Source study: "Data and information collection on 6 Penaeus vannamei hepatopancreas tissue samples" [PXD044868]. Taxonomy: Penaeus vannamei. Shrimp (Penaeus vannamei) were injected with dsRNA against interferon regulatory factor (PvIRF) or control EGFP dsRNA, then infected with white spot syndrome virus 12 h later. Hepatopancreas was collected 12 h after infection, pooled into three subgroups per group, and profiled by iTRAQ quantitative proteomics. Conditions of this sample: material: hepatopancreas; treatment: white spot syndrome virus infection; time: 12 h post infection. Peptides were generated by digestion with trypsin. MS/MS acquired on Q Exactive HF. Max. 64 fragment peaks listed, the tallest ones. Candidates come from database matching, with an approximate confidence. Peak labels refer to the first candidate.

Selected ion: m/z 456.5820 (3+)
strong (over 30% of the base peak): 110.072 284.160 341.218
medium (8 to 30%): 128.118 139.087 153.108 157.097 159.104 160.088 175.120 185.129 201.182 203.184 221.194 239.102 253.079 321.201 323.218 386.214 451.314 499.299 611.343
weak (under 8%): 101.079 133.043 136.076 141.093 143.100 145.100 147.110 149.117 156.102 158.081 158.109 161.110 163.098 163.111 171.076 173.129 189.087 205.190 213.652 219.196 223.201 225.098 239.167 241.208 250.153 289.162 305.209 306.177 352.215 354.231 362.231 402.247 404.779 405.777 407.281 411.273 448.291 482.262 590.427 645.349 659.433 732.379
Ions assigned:
y1+	175.120
y3+	289.162
y4+	402.247
y5+	499.299
y5++	250.153
b1+	362.231
b4+	645.349
b5+	732.379
imm. H	110.072
Peptide call: [iTRAQ8plex]-GPADSHPLGGR
Confidence: favoured, 80%